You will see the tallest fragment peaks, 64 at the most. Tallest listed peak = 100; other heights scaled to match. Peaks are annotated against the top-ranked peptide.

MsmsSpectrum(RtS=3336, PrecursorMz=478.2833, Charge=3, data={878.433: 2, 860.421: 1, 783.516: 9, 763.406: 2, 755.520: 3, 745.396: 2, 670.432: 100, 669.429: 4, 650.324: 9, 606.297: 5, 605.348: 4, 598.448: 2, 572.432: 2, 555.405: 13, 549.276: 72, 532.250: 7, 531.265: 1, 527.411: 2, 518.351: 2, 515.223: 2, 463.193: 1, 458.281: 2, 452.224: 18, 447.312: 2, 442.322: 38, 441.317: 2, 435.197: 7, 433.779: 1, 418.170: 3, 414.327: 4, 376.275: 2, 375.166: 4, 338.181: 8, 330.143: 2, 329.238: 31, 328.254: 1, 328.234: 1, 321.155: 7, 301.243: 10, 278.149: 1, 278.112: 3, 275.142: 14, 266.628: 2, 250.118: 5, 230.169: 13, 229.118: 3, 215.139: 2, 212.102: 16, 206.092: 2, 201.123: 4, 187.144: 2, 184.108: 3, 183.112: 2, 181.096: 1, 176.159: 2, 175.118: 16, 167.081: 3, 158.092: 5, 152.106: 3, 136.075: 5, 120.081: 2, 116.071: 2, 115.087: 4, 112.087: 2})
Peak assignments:
112.09,immonium R-NH3
136.08,immonium Y
158.09,y1-NH3
175.12,y1
184.11,int PN-CO
187.14,int LT-CO
201.12,int LD-CO
212.10,int PN
215.14,int LT
229.12,int LD
230.17,whole tag
250.12,int NY-CO
266.63,y4-NH3++
275.14,y4++
278.11,int NY
301.24,a1
321.16,y2-NH3
329.24,b1
338.18,y2
375.17,int PNY
414.33,a2
435.20,y3-NH3
442.32,b2
452.22,y3
527.41,a3
531.27,y4-H2O
532.25,y4-NH3
549.28,y4
555.41,b3
650.32,y5
670.43,b4
745.40,y6-H2O
755.52,a5
763.41,y6
783.52,b5
860.42,y7-H2O
878.43,y7
Assignment: (tmt)-VILDLTPNYR
Reliability: 0.99
Also possible: none found
Formula: C63[13C]4H110N15[15N]O18; Precursor error: -0.5 ppm; Matched intensity: 88%; Bond coverage: 9 of 9; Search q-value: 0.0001; Protein match: Amino acid transporter heavy chain SLC3A2 (SLC3A2, P08195); Position in protein: 304-313; Species: Homo sapiens

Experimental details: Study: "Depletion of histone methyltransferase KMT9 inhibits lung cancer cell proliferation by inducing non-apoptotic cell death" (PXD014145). In terms of species, the sample is from Homo sapiens. The sample: strain: A549; material: cells; time: 3 days after transfection; medium: DMEM with 10% fetal calf serum; mixed conditions: siControl and siKMT9alpha knock-down, 4 replicates each. Digestion: trypsin. MS/MS on Q Exactive, fragmentation by HCD.